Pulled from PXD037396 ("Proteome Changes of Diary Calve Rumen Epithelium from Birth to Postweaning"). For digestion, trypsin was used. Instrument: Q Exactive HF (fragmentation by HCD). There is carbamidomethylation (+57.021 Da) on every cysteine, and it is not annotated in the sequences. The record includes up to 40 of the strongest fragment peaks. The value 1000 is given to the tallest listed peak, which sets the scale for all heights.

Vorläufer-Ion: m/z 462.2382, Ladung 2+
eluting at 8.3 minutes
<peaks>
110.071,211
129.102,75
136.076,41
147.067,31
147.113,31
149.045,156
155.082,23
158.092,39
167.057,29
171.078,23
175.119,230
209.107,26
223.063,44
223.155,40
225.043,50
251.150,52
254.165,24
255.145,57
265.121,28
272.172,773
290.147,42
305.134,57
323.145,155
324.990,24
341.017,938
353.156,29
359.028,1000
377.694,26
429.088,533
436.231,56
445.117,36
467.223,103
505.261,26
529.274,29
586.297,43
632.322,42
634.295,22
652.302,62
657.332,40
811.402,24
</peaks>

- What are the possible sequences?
  NAHITDPR (almost certain)

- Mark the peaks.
  110.07 immonium H, 158.09 a2, 175.12 y1, 255.15 y2-NH3, 272.17 y2, 305.13 b3-H2O, 323.15 b3, 436.23 b4, 467.22 int(HITD), 634.30 b6-H2O, 652.30 b6

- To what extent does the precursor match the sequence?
  The calculated value is m/z 462.2383, and the resulting error is -0.2 ppm.